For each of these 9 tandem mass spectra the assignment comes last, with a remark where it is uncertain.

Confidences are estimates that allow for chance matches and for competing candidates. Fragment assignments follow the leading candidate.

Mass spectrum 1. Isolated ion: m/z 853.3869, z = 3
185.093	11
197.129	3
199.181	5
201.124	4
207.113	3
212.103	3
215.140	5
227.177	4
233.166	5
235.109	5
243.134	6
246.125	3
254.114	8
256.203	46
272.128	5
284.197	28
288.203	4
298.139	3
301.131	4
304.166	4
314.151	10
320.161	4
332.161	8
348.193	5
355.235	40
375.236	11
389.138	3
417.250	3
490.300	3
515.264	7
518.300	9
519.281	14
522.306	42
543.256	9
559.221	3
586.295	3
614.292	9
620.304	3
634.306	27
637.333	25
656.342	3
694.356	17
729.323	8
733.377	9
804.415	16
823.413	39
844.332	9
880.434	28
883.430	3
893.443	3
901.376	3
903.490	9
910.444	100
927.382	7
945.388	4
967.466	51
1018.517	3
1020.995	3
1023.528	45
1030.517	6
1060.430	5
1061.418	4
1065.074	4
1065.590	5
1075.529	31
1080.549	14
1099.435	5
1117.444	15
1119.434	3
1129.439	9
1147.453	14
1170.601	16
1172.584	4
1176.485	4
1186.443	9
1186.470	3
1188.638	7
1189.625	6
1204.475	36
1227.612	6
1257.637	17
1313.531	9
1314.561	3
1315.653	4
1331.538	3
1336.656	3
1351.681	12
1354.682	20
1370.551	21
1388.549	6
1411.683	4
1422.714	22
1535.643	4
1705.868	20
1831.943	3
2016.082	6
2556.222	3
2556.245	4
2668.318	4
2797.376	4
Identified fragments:
ion	m/z
internal SP	185.09
internal LS	201.12
internal SF-CO	207.11
a2	215.14
internal SF	235.11
b2	243.13
b4(2+)	272.13
y2	288.20
internal YH	301.13
internal PSF-H2O	314.15
internal PSF	332.16
internal SFL	348.19
y3	375.24
a4	515.26
y4	522.31
b4	543.26
b9(2+)	559.22
a5	586.30
b5	614.29
y5-NH3	620.30
y5	637.33
b6	729.32
y6	823.41
y7	910.44
b8-H2O	927.38
b8	945.39
y8	1023.53
b9-H2O	1099.44
b9	1117.44
y9	1170.60
a10	1176.49
b10-H2O	1186.47
b10	1204.48
y10	1257.64
y11-H2O	1336.66
y11	1354.68
b12-H2O	1370.55
b12	1388.55
b13	1535.64
Potential peptides: {"IEYHADDTD(+57.02)SPSFLSWDFSLR": 0.70, "IEYHADD(+57.02)TDSPSFLSWDFSLR": 0.05, "something unlisted": 0.25}

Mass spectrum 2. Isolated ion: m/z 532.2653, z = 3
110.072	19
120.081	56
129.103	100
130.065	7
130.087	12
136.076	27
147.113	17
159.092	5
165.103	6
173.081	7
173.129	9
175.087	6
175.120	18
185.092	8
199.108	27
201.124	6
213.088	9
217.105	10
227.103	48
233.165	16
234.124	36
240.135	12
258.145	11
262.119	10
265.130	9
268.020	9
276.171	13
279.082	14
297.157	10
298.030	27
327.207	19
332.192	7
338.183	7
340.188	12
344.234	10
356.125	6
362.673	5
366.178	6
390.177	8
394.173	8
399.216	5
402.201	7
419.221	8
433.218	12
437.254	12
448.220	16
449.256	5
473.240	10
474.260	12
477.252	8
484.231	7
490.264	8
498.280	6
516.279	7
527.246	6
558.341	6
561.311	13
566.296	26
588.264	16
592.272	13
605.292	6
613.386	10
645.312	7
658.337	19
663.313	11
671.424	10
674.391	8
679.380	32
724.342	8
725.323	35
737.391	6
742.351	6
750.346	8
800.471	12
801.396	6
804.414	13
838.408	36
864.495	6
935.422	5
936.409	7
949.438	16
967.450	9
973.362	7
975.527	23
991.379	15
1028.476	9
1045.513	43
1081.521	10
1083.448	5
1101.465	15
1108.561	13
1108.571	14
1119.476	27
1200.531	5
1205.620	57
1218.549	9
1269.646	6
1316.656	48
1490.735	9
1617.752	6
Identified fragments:
ion	m/z
imm(F)	120.08
imm(Y)	136.08
y1	175.12
a2	234.12
b2	262.12
y2	338.18
b3	390.18
y3	437.25
internal PDT(+27.99)GK	527.25
y4	566.30
y11-H2O(2+)	658.34
y5	679.38
y7	864.50
y8-H2O	975.53
y9	1108.56
y10	1205.62
y11-NH3	1316.66
Potential peptides: {"NFQPDT(+27.99)GKIEVYR": 0.85, "something unlisted": 0.15}

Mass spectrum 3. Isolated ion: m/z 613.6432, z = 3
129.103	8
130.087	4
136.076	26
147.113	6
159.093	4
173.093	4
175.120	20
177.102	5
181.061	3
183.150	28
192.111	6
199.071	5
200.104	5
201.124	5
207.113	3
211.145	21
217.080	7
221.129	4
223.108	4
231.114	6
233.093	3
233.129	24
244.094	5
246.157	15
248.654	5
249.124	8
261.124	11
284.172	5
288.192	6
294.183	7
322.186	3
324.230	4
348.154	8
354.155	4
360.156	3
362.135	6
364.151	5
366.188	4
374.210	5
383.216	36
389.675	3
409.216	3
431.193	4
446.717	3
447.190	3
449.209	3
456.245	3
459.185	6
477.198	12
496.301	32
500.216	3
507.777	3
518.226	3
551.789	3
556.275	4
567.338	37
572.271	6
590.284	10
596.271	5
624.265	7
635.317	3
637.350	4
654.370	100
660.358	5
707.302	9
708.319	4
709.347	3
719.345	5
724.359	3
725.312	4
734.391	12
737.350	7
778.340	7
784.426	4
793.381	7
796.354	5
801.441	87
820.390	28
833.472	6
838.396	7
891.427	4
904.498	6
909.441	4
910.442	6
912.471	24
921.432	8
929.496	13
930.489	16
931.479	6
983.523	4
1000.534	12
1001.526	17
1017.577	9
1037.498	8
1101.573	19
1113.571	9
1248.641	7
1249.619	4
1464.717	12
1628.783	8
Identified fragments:
ion	m/z
imm(Y)	136.08
internal TA	173.09
y1	175.12
a2	183.15
y3(2+)	192.11
internal SE-H2O	199.07
internal AQ	200.10
b2	211.15
internal SE	217.08
internal FT-CO	221.13
internal FT-H2O	231.11
internal PY-CO	233.13
y2	246.16
y4(2+)	248.65
internal FT	249.12
internal PY	261.12
y5(2+)	284.17
internal ALH	322.19
internal PYS	348.15
internal SEF	364.15
y3-NH3	366.19
b3	374.21
y3	383.22
y8-H2O(2+)	456.25
internal PYSE	477.20
y4	496.30
y5	567.34
b5-H2O	572.27
b5	590.28
internal PYSEF	624.27
y6	654.37
b6-H2O	719.35
y13-NH3(2+)	724.36
internal PYSEFT	725.31
b6	737.35
y7	801.44
b7-H2O	820.39
b7	838.40
b8-H2O	891.43
b8	909.44
b8 M+1	910.44
y8-NH3	912.47
y8	929.50
y9	1000.53
b9	1037.50
y10	1101.57
y11	1248.64
y13	1464.72
Potential peptides: {"LPYSEFTAQFSALHAR at M+1": 0.90}

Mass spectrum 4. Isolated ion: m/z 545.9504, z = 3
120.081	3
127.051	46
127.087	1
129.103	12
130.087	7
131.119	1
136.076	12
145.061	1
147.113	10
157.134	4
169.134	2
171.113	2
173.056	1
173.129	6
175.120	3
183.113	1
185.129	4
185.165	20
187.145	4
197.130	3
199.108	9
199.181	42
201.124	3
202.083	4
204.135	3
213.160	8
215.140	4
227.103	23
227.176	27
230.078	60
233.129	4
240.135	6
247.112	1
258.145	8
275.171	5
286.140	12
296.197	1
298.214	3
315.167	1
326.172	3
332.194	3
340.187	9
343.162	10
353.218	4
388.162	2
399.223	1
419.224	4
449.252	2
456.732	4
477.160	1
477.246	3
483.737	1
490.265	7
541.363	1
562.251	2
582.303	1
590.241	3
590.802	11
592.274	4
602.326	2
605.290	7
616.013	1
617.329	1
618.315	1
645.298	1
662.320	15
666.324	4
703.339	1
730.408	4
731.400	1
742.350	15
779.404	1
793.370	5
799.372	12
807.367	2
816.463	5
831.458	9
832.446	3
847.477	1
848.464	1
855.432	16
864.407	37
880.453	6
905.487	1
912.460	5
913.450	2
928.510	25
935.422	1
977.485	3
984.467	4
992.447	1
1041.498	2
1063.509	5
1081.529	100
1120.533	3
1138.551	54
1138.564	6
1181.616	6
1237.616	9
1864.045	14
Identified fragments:
ion	m/z
y1-H2O	129.10
y1-NH3	130.09
a2	145.06
y1	147.11
b2	173.06
a3	258.15
y2	275.17
b3	286.14
y3-NH3	315.17
y3	332.19
b4	399.22
y4	419.22
y8(2+)	456.73
y5	490.27
y6	605.29
y7	799.37
y8	912.46
y9	1041.50
y10-H2O	1120.53
y10	1138.55
y11	1237.62
Potential peptides: {"GDIIVPELH(+57.02)DASGQK": 0.45, "GDIIVPELHD(+57.02)ASGQK": 0.25, "something unlisted": 0.30}

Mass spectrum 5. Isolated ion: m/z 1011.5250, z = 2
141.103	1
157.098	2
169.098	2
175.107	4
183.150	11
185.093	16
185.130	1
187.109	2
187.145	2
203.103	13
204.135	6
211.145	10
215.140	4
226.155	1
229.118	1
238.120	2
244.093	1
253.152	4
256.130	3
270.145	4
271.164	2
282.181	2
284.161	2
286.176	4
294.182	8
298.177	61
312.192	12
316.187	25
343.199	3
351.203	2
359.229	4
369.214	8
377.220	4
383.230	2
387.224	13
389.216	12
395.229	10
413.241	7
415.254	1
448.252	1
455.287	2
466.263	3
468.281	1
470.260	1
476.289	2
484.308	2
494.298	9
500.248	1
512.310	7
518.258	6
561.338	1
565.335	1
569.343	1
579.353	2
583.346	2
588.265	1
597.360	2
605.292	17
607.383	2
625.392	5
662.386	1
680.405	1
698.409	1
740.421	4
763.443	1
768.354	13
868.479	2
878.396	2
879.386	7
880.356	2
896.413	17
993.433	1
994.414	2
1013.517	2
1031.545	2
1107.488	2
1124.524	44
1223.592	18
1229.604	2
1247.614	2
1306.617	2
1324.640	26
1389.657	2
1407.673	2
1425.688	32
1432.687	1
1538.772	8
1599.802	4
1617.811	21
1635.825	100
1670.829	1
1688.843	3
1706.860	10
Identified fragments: -
Potential peptides: unassigned

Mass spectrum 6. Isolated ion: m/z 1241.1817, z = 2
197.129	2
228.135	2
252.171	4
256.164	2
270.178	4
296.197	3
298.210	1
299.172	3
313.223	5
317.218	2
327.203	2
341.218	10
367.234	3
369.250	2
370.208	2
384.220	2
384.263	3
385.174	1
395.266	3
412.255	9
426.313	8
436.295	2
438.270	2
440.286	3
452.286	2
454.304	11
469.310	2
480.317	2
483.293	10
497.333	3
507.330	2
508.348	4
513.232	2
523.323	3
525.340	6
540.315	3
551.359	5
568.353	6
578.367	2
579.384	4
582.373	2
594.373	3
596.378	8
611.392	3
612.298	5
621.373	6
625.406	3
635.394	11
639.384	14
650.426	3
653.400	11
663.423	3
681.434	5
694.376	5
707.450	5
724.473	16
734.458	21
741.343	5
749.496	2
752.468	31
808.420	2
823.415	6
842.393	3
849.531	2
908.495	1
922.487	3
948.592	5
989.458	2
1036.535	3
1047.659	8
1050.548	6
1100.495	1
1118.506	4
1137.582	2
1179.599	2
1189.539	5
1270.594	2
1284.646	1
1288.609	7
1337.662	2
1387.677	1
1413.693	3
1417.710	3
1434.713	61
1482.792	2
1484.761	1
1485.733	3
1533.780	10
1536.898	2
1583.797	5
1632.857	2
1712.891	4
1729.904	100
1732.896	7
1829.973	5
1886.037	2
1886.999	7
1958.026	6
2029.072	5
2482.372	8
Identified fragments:
ion	m/z
internal VP	197.13
internal AGV	228.14
b2-H2O	252.17
internal AIA	256.16
b2	270.18
internal VPV	296.20
internal AAGV	299.17
a3	313.22
y3	317.22
internal AIAA	327.20
b3	341.22
internal LAIA	369.25
internal PGTE	385.17
internal VPVV	395.27
b4-H2O	436.30
b4	454.30
b5-H2O	507.33
internal PGTEGA	513.23
b5	525.34
b6-H2O	578.37
b6	596.38
a7	625.41
b7-H2O	635.39
b7	653.40
y6	694.38
a8	724.47
b8-H2O	734.46
b8	752.47
y16-NH3(2+)	808.42
y7	823.42
y8	922.49
b10	948.59
b11	1047.66
y10	1050.55
y11	1179.60
y13	1337.66
y14	1434.71
y15	1533.78
y16	1632.86
y17-NH3	1712.89
y17	1729.90
Potential peptides: {"K(+27.99)LAIAAGVPVVPGTEGAVETFEAVK": 0.65, "(+27.99)-KLAIAAGVPVVPGTEGAVETFEAVK": 0.25}

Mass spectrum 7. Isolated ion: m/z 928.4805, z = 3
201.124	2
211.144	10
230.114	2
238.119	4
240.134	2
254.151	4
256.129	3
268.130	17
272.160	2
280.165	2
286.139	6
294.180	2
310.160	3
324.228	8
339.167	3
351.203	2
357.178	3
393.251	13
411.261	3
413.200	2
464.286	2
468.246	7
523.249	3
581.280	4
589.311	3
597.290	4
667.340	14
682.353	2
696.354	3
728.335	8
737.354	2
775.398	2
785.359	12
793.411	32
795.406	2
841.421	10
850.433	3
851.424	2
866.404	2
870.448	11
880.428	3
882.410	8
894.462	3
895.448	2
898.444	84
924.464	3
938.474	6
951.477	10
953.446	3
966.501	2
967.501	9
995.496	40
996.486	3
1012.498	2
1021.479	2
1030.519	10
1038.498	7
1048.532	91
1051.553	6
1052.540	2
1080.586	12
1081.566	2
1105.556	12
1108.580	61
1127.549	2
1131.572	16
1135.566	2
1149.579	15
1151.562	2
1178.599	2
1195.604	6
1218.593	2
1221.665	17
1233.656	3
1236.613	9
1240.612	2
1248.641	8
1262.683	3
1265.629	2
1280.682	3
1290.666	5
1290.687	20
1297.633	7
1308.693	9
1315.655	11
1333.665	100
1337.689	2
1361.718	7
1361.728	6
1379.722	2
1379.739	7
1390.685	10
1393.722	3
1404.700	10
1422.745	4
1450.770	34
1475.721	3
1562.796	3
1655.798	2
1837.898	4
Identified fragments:
ion	m/z
internal LS	201.12
internal LP	211.14
internal SAA	230.11
internal APS-H2O	238.12
internal AAP	240.13
internal LSA-H2O	254.15
internal APS	256.13
internal PST-H2O	268.13
internal LSA	272.16
internal PST	286.14
y2	294.18
internal LPI	324.23
internal APST	357.18
internal PILS	411.26
y4	468.25
y5	597.29
y13(2+)	667.34
y6	696.35
b6	728.34
y7-H2O	775.40
b7	785.36
y7	793.41
a8	870.45
b8-H2O	880.43
y8	894.46
b8	898.44
y9	951.48
a9	967.50
b9	995.50
y10-H2O	1030.52
y10	1048.53
a10	1080.59
b10	1108.58
y11-H2O	1131.57
y11	1149.58
y12-H2O	1218.59
b11	1221.67
y12	1236.61
b12-H2O	1290.69
b12	1308.69
y13-H2O	1315.66
y13	1333.67
b13-H2O	1361.72
b13	1379.74
y14	1404.70
b14	1450.77
Potential peptides: {"LGH(+57.02)SEFGLPILSAAPSTPGTPVESSFK": 0.40, "LGHSE(+57.02)FGLPILSAAPSTPGTPVESSFK": 0.15, "(+57.02)-LGHSEFGLPILSAAPSTPGTPVESSFK": 0.15, "something unlisted": 0.30}

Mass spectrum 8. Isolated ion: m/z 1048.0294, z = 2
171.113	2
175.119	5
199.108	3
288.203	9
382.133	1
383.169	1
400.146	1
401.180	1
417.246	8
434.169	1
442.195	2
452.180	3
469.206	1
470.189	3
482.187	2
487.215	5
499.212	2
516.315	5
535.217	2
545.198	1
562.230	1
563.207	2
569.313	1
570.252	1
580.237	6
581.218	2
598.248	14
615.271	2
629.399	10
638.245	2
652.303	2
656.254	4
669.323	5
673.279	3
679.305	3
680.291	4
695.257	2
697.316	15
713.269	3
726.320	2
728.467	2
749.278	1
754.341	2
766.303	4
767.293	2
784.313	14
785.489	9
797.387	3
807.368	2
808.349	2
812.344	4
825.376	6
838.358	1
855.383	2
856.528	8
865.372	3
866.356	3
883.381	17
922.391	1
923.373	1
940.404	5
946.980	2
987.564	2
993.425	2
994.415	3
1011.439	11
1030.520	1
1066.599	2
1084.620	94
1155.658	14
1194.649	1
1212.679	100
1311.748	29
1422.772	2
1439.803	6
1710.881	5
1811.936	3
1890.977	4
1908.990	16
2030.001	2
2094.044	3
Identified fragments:
ion	m/z
internal PT-CO	171.11
y1	175.12
internal PT	199.11
y2	288.20
internal D(-18.01)SSQ	400.15
y3	417.25
internal PTD(-18.01)SS	470.19
b5	482.19
y4	516.32
internal PMAGVL	569.31
internal PTD(-18.01)SSQ	598.25
y5	629.40
b7-H2O	638.25
b7	656.25
y6	728.47
b8-H2O	766.30
b8-NH3	767.29
b8	784.31
y7	785.49
a9	855.38
y8	856.53
b9-H2O	865.37
b9-NH3	866.36
b9	883.38
b10-H2O	922.39
b10-NH3	923.37
b10	940.40
y9	987.56
b11-H2O	993.43
b11-NH3	994.42
b11	1011.44
y10	1084.62
y11	1155.66
y12	1212.68
y13	1311.75
y14-NH3	1422.77
y14	1439.80
y17	1710.88
y18	1811.94
y19-H2O	1890.98
y19	1908.99
Potential peptides: {"ADPTD(-18.01)SSQVGAPMAGVLVELR": 0.65, "ADPTDS(-18.01)SQVGAPMAGVLVELR": 0.10, "ADPTDSS(-18.01)QVGAPMAGVLVELR": 0.10}

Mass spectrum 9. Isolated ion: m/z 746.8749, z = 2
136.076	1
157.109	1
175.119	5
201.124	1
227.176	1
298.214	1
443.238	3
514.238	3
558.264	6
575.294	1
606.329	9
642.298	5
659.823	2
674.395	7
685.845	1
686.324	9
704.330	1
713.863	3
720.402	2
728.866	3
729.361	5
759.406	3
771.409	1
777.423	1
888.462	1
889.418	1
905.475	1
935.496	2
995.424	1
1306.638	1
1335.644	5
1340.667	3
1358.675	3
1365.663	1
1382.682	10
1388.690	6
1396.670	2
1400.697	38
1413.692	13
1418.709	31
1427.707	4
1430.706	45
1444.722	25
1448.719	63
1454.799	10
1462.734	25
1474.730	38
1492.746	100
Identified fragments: -
Potential peptides: no confident match

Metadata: The analysed material came from Sordaria macrospora. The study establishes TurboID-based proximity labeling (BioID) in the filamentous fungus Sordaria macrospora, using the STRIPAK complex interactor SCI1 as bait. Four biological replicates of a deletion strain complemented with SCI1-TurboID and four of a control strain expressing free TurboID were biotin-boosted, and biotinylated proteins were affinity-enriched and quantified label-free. Enzyme: trypsin. Data acquired on Q Exactive HF. Note that fragments of known charge are reported as if singly charged.